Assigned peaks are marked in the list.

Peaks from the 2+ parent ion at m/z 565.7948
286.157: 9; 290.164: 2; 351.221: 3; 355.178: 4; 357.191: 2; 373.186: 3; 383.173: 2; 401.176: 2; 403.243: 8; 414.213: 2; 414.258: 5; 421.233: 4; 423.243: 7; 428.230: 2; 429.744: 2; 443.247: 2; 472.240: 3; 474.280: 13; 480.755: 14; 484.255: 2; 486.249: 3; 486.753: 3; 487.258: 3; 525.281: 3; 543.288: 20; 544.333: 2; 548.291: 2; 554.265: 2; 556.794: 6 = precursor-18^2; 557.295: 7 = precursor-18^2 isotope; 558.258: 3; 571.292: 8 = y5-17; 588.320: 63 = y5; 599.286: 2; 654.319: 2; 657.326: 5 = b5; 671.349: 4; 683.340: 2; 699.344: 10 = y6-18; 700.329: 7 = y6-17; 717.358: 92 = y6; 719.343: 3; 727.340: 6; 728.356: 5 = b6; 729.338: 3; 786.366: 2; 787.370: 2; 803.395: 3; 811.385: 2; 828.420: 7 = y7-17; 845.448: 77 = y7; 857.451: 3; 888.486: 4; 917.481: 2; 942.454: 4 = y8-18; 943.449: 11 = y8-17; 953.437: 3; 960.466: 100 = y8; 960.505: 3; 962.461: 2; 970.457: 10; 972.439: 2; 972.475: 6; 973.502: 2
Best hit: (+57.02)-LDKENAIDR - tentative; or (+57.02)-LDKENALDR - tentative
Mass alone cannot separate the I and L versions.

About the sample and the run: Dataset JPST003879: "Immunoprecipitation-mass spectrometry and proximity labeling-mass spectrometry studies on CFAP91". Source species: Mus musculus. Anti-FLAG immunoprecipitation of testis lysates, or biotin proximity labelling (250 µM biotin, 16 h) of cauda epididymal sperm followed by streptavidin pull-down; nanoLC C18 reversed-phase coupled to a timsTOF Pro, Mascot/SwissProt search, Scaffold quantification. The digestion used trypsin.